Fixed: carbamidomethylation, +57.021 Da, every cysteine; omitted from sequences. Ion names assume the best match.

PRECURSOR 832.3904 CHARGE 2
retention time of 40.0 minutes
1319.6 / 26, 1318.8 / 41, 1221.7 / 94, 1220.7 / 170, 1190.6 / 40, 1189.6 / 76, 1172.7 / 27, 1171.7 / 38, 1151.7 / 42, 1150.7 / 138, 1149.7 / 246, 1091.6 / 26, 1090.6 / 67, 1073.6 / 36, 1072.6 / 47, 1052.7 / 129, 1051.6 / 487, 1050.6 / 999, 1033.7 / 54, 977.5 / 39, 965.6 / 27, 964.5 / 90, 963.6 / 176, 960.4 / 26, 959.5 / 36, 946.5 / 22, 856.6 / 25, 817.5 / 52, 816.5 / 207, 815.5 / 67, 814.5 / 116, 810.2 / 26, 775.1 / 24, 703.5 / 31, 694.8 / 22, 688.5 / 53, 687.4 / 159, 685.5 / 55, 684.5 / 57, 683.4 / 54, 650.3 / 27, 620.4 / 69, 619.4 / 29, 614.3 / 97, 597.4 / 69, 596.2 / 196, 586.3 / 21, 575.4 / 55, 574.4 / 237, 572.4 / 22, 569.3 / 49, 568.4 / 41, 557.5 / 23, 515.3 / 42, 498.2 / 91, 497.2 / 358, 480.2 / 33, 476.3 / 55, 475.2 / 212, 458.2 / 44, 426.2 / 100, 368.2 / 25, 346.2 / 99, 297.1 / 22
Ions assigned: 346.2 = y3; 426.2 = b4-H2O; 458.2 = y4-NH3; 475.2 = y4; 476.3 = y4 isotope; 497.2 = b5-H2O; 515.3 = b5; 574.4 = y5; 586.3 = a6; 596.2 = b6-H2O; 614.3 = b6; 683.4 = b7-H2O; 687.4 = y6; 688.5 = y6 isotope; 703.5 = y13++; 816.5 = y7; 817.5 = y7 isotope; 946.5 = y8-NH3; 959.5 = b9-H2O; 963.6 = y8; 964.5 = y8 isotope; 977.5 = b9; 1050.6 = y9; 1051.6 = y9 isotope; 1072.6 = b10-H2O; 1090.6 = b10; 1091.6 = b10 isotope; 1149.7 = y10; 1150.7 = y10 isotope; 1171.7 = b11-H2O; 1189.6 = b11; 1190.6 = b11 isotope; 1220.7 = y11; 1221.7 = y11 isotope; 1318.8 = b12; 1319.6 = b12 isotope
Candidate sequences:
- EEGQAVSFEIVEGNR | 99%
Modified residues: none; Chemical formula: C70H110N20O27; Theoretical neutral mass: 1662.7849 Da; Mass error: -11.2 ppm; Bonds covered: 10 of 14; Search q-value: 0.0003; From protein: Cold shock protein CspB (cspB, P32081); Position in protein: 42-56; Neutral mass: 1662.766 Da

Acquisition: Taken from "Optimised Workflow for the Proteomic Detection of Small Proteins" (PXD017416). Taxon: Bacillus subtilis subsp. subtilis str. 168. The sample: strain: 168 trp+; material: cells (intracellular proteins); extract: Arg-C digest; method: LTQ Orbitrap Elite, CID. Acquired with CID fragmentation. The fragment scans are low resolution (about ±0.5 m/z).